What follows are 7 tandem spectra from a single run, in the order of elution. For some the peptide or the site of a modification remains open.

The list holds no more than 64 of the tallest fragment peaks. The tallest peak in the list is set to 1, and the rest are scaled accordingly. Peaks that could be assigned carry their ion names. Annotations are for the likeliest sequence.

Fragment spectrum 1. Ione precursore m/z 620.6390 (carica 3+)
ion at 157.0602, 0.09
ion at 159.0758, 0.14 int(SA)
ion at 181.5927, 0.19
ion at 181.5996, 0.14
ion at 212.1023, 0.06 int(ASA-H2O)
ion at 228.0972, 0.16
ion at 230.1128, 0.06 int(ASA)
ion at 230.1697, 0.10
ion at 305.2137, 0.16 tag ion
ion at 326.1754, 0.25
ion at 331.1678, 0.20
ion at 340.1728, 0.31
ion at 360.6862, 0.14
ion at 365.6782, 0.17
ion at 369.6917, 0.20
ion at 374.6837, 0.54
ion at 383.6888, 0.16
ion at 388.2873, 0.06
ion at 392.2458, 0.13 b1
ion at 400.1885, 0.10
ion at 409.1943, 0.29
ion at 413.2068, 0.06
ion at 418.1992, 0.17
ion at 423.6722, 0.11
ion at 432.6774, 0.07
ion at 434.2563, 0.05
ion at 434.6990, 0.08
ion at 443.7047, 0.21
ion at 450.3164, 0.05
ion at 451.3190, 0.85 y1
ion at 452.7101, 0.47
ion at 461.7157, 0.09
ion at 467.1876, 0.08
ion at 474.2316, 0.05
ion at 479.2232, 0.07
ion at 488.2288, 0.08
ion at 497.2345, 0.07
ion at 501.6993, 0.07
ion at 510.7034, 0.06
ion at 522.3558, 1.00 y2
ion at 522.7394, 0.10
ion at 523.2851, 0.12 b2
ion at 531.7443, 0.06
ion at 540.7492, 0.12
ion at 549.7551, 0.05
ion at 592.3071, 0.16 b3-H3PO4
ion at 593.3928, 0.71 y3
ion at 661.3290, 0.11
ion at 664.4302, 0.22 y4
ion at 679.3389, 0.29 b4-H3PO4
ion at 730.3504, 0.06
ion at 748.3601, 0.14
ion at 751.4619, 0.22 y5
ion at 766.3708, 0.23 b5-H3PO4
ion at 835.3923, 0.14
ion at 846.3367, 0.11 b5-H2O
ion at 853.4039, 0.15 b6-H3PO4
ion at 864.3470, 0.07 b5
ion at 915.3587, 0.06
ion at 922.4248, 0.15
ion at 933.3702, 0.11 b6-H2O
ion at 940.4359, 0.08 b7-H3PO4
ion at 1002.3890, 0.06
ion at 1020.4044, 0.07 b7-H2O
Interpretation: [TMTpro]-SMS[Phospho]SSSSASAAAK[TMTpro] (90%); alternatively [TMTpro]-SMSS[Phospho]SSSASAAAK[TMTpro] (10%)
Formula: C60[13C]14H129N16[15N]4O30PS
Theoretical neutral mass: 1858.8993 Da
Precursor error: -2.2 ppm
Explained intensity: 45%

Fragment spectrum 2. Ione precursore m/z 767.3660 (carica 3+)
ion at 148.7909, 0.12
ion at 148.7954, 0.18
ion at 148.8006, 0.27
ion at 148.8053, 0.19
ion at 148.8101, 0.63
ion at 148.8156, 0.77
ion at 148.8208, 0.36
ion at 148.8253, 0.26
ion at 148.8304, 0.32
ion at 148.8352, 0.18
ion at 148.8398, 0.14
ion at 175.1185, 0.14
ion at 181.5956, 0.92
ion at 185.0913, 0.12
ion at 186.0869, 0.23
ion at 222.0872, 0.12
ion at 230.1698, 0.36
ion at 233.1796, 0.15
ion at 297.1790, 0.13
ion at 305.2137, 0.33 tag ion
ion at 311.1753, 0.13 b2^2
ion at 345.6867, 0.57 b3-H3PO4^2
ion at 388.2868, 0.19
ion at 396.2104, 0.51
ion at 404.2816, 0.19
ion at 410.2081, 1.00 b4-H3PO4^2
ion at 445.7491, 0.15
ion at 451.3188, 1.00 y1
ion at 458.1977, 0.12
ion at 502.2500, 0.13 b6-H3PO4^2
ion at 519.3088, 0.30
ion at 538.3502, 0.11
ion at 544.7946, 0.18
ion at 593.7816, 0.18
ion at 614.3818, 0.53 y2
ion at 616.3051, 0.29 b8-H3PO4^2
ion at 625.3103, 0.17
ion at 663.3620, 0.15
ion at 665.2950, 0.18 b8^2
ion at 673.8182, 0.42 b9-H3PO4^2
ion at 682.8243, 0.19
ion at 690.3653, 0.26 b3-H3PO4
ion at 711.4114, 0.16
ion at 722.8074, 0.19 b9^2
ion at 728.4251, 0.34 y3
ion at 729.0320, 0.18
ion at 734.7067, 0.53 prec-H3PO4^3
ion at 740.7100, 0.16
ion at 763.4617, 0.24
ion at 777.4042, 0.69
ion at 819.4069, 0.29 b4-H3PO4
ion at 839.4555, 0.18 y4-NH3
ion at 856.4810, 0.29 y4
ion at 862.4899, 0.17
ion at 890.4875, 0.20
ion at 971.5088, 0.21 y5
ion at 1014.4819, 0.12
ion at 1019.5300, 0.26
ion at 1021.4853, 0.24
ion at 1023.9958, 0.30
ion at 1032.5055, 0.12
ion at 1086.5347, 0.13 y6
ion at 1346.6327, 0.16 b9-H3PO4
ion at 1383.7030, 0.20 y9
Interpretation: [TMTpro]-RC[Carbamidomethyl]S[Phospho]EPSIDDQNYK[TMTpro] (99%)
Formula: C81[13C]14H153N22[15N]4O35PS
Theoretical neutral mass: 2299.0801 Da
Precursor error: -1.7 ppm
Explained intensity: 40%

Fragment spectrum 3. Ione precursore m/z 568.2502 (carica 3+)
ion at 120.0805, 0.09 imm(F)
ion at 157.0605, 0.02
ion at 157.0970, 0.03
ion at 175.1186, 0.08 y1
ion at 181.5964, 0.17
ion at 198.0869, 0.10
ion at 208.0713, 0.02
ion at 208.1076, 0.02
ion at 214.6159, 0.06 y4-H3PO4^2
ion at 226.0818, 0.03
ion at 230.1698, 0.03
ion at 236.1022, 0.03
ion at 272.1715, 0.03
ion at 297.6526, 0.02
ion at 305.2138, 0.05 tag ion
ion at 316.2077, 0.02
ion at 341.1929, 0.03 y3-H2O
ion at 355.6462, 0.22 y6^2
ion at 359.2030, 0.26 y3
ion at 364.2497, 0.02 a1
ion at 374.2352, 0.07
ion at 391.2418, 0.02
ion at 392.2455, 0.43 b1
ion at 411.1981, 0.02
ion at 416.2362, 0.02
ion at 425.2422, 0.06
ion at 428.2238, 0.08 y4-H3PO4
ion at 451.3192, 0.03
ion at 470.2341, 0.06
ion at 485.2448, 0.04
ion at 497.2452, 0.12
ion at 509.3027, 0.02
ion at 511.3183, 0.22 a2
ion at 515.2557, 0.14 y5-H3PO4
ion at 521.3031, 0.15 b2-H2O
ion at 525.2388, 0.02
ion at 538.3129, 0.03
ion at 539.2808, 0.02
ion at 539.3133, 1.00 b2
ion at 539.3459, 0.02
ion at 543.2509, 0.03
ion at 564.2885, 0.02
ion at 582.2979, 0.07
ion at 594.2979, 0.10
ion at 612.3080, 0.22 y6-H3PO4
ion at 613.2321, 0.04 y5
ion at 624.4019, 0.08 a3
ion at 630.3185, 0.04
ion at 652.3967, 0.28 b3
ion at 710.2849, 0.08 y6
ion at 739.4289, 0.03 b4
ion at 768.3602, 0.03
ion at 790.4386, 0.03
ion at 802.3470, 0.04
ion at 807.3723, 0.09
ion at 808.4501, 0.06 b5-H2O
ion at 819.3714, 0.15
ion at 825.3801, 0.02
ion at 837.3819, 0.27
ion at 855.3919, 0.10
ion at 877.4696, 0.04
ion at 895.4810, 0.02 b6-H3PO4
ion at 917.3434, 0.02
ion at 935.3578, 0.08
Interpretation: [TMTpro]-SFISSS[Phospho]PSS[Phospho]PSR (55%); alternatively [TMTpro]-SFISS[Phospho]SPSS[Phospho]PSR (40%)

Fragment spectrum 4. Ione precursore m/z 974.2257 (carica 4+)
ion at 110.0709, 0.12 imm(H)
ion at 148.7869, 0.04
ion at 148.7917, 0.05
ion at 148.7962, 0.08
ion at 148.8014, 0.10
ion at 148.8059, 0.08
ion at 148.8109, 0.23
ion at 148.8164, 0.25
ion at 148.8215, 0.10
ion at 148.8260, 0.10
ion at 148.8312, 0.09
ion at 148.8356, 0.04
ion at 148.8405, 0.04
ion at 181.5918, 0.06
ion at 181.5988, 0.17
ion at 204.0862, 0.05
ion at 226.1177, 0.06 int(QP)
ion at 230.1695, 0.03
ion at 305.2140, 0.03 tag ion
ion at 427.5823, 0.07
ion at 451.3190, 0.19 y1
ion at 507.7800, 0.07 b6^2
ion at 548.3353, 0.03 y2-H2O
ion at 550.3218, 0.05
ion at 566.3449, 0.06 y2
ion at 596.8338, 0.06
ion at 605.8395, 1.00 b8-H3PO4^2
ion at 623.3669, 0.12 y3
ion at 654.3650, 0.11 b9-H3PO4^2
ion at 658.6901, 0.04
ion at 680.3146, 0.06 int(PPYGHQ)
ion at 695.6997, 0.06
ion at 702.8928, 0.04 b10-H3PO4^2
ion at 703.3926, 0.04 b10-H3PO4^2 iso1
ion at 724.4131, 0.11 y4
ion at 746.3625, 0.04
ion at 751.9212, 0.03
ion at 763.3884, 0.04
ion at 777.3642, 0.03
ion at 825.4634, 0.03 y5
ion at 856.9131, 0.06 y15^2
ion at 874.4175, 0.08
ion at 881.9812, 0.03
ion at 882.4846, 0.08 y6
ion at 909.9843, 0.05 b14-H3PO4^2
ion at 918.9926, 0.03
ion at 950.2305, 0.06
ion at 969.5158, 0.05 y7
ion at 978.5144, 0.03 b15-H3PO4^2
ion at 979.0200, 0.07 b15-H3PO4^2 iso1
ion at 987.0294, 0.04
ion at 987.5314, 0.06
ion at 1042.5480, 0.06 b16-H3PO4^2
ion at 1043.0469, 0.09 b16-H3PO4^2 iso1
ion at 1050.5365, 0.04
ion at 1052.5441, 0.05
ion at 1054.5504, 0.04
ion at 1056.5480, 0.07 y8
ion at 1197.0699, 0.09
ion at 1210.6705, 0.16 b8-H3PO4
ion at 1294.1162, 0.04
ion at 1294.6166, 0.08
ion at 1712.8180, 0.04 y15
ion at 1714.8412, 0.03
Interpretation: [TMTpro]-ERPPETLT[Phospho]PPPPYGHQPQTGSGESSGTTGDK[TMTpro] (98%)
Formula: C152[13C]14H260N41[15N]4O60P
Theoretical neutral mass: 3892.8766 Da
Precursor error: -0.7 ppm
Explained intensity: 52%

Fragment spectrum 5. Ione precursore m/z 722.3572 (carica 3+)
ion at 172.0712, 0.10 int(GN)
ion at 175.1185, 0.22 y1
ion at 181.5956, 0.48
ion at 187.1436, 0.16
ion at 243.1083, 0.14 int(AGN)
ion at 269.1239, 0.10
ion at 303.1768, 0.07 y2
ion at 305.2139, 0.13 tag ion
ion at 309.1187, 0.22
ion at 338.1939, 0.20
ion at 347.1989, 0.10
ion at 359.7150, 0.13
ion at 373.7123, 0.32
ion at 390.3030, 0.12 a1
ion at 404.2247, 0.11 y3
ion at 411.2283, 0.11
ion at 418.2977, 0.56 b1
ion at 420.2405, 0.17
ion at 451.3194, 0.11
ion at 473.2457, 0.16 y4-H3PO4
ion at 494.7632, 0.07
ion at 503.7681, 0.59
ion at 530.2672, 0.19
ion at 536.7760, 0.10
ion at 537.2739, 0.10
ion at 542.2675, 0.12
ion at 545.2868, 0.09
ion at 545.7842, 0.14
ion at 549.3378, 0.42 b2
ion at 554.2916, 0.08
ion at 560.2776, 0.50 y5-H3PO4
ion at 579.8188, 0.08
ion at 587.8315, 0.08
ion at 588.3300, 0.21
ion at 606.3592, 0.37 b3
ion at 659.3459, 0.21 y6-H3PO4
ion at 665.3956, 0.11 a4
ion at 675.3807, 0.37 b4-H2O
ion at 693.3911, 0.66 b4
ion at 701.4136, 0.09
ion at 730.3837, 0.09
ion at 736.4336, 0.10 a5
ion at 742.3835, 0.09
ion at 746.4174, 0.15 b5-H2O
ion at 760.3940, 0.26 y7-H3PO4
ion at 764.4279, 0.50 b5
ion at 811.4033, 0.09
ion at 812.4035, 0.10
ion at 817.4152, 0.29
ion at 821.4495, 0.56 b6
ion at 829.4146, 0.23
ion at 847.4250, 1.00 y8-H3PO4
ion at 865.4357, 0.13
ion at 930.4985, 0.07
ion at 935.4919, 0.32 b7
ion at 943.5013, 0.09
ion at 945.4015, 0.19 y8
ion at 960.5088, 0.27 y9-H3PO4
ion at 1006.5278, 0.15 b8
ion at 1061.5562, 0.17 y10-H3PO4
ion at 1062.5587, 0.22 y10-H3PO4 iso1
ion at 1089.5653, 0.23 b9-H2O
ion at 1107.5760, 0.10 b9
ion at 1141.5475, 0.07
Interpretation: [TMTpro]-LMGSAGNATISTVSS[Phospho]TQR (90%); alternatively [TMTpro]-LMGSAGNATISTVS[Phospho]STQR (5%)
Formula: C79[13C]7H151N24[15N]2O34PS
Theoretical neutral mass: 2164.0520 Da
Precursor error: -1.0 ppm
Explained intensity: 62%

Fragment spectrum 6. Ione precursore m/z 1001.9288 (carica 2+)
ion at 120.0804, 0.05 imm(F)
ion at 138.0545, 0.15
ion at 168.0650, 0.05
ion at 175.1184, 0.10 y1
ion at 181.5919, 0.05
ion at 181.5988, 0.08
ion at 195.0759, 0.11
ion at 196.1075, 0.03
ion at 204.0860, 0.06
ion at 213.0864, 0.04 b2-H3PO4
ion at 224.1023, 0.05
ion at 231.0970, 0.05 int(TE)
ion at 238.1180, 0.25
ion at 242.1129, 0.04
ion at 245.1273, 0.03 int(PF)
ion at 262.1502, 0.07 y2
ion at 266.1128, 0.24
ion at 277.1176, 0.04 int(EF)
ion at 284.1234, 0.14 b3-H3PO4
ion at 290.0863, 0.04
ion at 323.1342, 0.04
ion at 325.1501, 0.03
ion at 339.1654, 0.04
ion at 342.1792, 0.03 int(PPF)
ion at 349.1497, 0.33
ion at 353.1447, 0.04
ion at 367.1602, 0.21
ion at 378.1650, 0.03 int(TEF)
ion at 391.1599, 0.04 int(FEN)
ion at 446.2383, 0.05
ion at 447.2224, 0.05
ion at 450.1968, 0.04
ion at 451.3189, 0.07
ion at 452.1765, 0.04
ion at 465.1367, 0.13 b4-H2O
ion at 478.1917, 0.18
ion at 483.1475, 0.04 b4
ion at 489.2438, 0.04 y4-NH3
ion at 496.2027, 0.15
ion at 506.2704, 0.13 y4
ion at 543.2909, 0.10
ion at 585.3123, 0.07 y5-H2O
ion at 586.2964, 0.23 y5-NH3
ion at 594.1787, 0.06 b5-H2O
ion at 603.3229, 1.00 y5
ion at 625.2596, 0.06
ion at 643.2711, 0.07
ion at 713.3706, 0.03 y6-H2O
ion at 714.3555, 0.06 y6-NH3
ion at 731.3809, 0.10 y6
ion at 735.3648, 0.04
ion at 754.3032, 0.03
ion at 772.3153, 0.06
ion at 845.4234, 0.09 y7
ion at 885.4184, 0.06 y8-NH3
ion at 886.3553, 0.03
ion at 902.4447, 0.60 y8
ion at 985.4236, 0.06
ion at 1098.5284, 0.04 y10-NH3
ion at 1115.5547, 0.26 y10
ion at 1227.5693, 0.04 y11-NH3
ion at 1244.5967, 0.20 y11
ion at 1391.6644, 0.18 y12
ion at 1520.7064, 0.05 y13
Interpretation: [Acetyl]-TS[Phospho]ATEFENVGNQPPFSR (85%); alternatively [Acetyl]-T[Phospho]SATEFENVGNQPPFSR (5%)
Formula: C83H124N23O33P
Theoretical neutral mass: 2001.8470 Da
Precursor error: -1.9 ppm
Explained intensity: 59%

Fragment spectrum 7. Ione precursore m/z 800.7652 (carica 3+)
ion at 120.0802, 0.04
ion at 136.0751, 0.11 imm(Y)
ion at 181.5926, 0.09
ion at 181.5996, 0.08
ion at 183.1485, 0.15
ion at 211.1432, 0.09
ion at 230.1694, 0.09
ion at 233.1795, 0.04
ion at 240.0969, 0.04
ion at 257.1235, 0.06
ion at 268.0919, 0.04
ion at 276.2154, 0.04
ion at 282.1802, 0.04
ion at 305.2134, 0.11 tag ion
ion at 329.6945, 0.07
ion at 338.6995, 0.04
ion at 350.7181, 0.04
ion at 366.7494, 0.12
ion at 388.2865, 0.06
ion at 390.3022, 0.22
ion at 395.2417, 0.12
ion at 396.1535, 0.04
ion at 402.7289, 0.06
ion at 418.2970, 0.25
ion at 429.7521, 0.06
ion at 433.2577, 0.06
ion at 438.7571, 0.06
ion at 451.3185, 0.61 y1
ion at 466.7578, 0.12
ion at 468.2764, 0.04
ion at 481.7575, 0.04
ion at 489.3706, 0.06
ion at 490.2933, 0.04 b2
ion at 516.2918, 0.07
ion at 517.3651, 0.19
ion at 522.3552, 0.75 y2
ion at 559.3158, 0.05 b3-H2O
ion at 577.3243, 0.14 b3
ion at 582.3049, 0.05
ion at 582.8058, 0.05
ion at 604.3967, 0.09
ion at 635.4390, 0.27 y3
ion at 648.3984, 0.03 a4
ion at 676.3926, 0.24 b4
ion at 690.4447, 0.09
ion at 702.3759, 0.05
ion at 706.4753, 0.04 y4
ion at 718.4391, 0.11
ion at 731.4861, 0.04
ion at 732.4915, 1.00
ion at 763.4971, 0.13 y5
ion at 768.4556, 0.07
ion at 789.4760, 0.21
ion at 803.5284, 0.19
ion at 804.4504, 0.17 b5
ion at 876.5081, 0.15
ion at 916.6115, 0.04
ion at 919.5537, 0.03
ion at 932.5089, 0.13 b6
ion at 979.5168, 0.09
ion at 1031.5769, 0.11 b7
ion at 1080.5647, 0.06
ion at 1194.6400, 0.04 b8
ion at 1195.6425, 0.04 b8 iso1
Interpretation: [TMTpro]-GQSVQQVYYS[Phospho]IGALAK[TMTpro] (75%); alternatively [TMTpro]-GQSVQQVYY[Phospho]SIGALAK[TMTpro] (20%)

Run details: Species: Mus musculus. Sample details: strain: Collaborative Cross strains (mixed in multiplex); material: heart; treatment: fasted 6 hours; extract: Fe-NTA phosphopeptide enrichment; multiplexed samples: male and female mice of 58 Collaborative Cross strains plus pooled reference. The enzyme used for digestion was trypsin. Fragmentation was carried out by HCD.